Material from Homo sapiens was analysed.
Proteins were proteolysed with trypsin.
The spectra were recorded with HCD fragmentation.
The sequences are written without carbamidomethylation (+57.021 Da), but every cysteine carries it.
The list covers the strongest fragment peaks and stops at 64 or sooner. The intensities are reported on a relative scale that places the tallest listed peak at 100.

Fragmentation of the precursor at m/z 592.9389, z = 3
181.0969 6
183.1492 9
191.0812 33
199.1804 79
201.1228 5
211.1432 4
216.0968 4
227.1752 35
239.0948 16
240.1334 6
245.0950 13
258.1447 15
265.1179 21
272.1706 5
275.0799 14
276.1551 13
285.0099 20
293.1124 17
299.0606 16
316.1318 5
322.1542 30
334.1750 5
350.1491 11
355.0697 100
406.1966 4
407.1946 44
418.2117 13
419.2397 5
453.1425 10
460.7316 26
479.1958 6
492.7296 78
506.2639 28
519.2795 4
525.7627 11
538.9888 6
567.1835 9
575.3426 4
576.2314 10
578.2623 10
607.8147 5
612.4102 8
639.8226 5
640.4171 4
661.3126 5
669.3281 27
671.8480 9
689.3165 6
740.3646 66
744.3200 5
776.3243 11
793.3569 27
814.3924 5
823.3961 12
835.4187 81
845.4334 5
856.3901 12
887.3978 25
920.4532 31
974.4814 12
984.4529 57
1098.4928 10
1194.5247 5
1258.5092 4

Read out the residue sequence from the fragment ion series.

At charge 3+, a precursor m/z of 592.9389 gives a neutral mass of 1775.795 Da.

The y series is read from the C-terminus and starts from water plus a proton (19.018):
y2 276.1551: +257.1373 = possibly E + K, or R + T (order not shown)
y3 407.1946: +131.0395 = M
y4 506.2639: +99.0693 = V
y5 669.3281: +163.0642 = Y
y6 740.3646: +71.0365 = A
y7 887.3978: +147.0332 = M(+15.99)
y8 984.4529: +97.0551 = P
y9 1098.4928: +114.0399 = N
MH+ exceeds the last y ion by 678.31, corresponding to a stretch that the mass alone does not identify

Starting from a proton (1.007), the b series reads from the N-terminus:
b2 227.1752: +226.1679 = maybe L/I + L/I
b4 519.2795: +292.1043 = possibly E + Y (order not shown)
b6 793.3569: +274.0774 = possibly C(+57.02) + N (order not shown)

The complement of y 1098.4928 lies 160.04 from b 519.2795: C(+57.02)

Result: {226.1679}{292.1043}CNPM[Oxidation]AYVM{257.1373}, incomplete where a mass is shown.

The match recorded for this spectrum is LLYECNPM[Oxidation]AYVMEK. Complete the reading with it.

LL accounts for the 226.1679 gap (calc. 226.168).
YE accounts for the 292.1043 gap (calc. 292.106).
EK accounts for the 257.1373 gap (calc. 257.138).
Peptide mass: 1775.793 Da (calculated).

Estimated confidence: 99%
Peak labels: [(199.1804, "a2"), (227.1752, "b2"), (245.0950, "int PM[Oxidation]"), (258.1447, "y2-H2O"), (265.1179, "int YE-CO"), (275.0799, "int CN"), (276.1551, "y2"), (293.1124, "int YE"), (316.1318, "int PM[Oxidation]A"), (334.1750, "int AYV"), (406.1966, "int LYE"), (407.1946, "y3"), (453.1425, "int YEC"), (460.7316, "y8-CH4SO 2+"), (479.1958, "int PM[Oxidation]AY"), (492.7296, "y8 2+"), (506.2639, "y4"), (519.2795, "b4"), (567.1835, "int YECN"), (578.2623, "int PM[Oxidation]AYV"), (669.3281, "y5"), (740.3646, "y6"), (776.3243, "b6-NH3"), (793.3569, "b6"), (823.3961, "y7-CH4SO"), (887.3978, "y7"), (920.4532, "y8-CH4SO"), (984.4529, "y8"), (1098.4928, "y9"), (1194.5247, "y10-CH4SO")]